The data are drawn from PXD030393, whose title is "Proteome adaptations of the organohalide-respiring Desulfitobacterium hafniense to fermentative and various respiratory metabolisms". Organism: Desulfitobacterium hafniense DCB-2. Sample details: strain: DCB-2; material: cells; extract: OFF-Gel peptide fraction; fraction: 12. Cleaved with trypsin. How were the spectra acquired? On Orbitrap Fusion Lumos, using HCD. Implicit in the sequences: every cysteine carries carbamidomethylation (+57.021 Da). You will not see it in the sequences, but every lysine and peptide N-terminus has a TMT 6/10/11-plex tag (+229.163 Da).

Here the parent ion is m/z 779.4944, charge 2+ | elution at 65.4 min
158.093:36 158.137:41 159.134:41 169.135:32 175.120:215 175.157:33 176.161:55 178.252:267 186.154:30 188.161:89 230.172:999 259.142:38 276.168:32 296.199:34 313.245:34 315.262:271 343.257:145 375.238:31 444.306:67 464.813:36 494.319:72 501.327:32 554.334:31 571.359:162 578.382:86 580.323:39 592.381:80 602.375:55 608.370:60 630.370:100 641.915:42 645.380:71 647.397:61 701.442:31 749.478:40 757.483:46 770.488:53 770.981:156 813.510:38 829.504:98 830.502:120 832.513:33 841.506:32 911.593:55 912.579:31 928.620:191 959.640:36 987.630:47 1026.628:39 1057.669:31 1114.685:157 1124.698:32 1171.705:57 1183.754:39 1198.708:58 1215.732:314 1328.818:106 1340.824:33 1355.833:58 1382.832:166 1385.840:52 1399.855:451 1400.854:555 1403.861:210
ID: ITGQ[+0.9840]KPVVTR - firm
Elemental formula: C64[13C]8H126N16[15N]2O19
Explained intensity: 55%
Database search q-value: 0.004
Observed mass: 1556.974 Da
Residues the ladder does not order: P6-V7
Peak identities: y1 (175.12), y2 (276.17), y3 (375.24), y5 (571.36), y6 (928.62), y6++ (464.81), y7 (1057.67), y8 (1114.69), y9 (1215.73), y9++ (608.37), b1 (343.26), b2 (444.31), b3 (501.33), b4 (630.37), b5 (987.63), b5++ (494.32), b7 (1183.75), b7++ (592.38), b8++ (641.92), y1-NH3 (158.09), y2-NH3 (259.14), y5-NH3 (554.33), y6-NH3 (911.59), y9-NH3 (1198.71), a1 (315.26), a4 (602.38), a5 (959.64), precursor-H2O++ (770.49), precursor-NH3++ (770.98), internal PVV (296.20), internal TGQ[+0.9840]K (645.38), tag ion (230.17)